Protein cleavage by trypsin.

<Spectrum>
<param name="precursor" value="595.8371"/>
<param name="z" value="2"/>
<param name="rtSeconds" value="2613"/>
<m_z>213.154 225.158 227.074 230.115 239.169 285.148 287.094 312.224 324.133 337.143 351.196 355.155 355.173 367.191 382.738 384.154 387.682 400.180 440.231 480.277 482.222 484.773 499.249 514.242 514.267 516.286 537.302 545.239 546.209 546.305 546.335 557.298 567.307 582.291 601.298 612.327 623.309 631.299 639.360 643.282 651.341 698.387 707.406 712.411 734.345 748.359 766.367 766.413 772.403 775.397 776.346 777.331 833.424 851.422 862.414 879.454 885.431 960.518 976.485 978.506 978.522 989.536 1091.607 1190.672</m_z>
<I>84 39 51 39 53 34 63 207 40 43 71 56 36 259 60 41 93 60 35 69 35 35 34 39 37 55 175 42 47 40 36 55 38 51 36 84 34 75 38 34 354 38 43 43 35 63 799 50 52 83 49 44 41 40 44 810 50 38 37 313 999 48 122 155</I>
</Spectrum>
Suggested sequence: VLVLDNGIYGK (very strong)
PTMs: none
Formula: C55H91N13O16
Precursor mass error: -9.3 ppm
Share of listed intensity explained: 62%
Bond coverage: 8 of 10
Observed mass: 1189.660 Da
Stretches of unproven order: Y9-K11
Ion assignments: 978.522 y9 | 879.454 y8 | 766.367 y7 | 651.341 y6 | 367.191 y3 | 312.224 b3 | 537.302 y5 | 1190.672 precursor | 1091.607 y10 | 480.277 y4 | 748.359 y7-H2O | 400.180 LDNG internal | 862.414 y8-NH3 | 546.305 y10²⁺ | 960.518 y9-H2O | 440.231 y8²⁺